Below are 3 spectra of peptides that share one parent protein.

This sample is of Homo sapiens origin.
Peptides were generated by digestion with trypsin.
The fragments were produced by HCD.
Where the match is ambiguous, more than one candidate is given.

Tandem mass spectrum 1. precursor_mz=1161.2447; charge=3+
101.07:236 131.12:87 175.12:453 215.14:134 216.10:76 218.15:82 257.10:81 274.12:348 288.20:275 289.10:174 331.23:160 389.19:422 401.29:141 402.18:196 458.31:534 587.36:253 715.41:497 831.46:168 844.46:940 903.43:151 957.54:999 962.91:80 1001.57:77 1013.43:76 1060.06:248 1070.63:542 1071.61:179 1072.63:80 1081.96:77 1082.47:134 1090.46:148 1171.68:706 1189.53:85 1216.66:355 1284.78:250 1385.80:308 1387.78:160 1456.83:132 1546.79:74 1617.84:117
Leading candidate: LC(cam)QPEGIHIC(cam)DGTEAENTATLTLLEQQ(deam)GLIR (prob. 95%)
Ions assigned: imm Q = 101.07; y1 = 175.12; internal TL = 215.14; internal NT = 216.10; b2 = 274.12; y2 = 288.20; internal C(cam)Q = 289.10; y3 = 401.29; b3 = 402.18; y4 = 458.31; y5 = 587.36; y6 = 715.41; y7 = 844.46; y8 = 957.54; b17^2 = 962.91; b18^2 = 1013.43; y9 = 1070.63; b20-18^2 = 1090.46; y10 = 1171.68; y11 = 1284.78; y12 = 1385.80; y13 = 1456.83

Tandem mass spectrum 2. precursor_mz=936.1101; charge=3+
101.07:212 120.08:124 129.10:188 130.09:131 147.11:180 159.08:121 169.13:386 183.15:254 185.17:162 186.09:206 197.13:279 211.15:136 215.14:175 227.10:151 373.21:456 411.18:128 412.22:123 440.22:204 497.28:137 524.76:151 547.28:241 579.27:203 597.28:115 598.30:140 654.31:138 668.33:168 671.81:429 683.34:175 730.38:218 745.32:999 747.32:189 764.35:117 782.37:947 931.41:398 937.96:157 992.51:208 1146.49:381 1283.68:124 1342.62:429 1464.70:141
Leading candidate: C(cam)LHSVGQPLTGQGEPVSQWPC(cam)N(deam)PEK (prob. 99%)
Ions assigned: imm Q = 101.07; y1-18 = 129.10; y1-17 = 130.09; y1 = 147.11; internal TG = 159.08; internal PV-28 = 169.13; internal PL-28 = 183.15; internal GQ = 186.09; internal PV = 197.13; internal PL = 211.15; internal LT = 215.14; internal EP = 227.10; y3 = 373.21; b3 = 411.18; internal PVSQ = 412.22; b8^2 = 440.22; b10^2 = 547.28; b5-18 = 579.27; b5 = 597.28; internal PVSQW = 598.30; b6 = 654.31; b13^2 = 668.33; y11^2 = 671.81; y6 = 745.32; b7-18 = 764.35; b7 = 782.37; y7 = 931.41; b9 = 992.51; y9 = 1146.49; y11 = 1342.62; b14 = 1464.70

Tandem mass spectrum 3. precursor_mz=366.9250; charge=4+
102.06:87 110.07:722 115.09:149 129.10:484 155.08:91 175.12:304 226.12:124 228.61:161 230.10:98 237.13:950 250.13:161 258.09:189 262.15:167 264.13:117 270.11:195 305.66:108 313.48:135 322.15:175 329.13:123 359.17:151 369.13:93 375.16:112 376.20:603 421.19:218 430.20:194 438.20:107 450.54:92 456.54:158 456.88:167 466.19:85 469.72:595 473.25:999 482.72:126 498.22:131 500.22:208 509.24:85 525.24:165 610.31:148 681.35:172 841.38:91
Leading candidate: PGDKEPC(cam)AHPNSR (prob. 99%)
Ions assigned: imm E = 102.06; imm H = 110.07; b2 = 155.08; y1 = 175.12; y4-17^2 = 228.61; internal PC(cam)-28 = 230.10; y4^2 = 237.13; internal PC(cam) = 258.09; y2 = 262.15; b5^2 = 264.13; b3 = 270.11; y5^2 = 305.66; y8^3 = 313.48; internal PC(cam)A = 329.13; y3-17 = 359.17; y3 = 376.20; y7^2 = 421.19; internal GDKE = 430.20; y12^3 = 456.54; y12^3 isotope = 456.88; internal PC(cam)AH = 466.19; y8^2 = 469.72; y4 = 473.25; b5-18 = 509.24; y9-18^2 = 525.24; y5 = 610.31; y6 = 681.35; y7 = 841.38

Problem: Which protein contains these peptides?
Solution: Phosphoenolpyruvate carboxykinase [GTP], mitochondrial (PCK2, Q16822).

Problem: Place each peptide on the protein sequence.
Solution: LCQPEGIHICDGTEAENTATLTLLEQQGLIR (54-84), CLHSVGQPLTGQGEPVSQWPCNPEK (210-234), PGDKEPCAHPNSR (411-423).

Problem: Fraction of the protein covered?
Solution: Out of 640 residues, 69; that is 11%.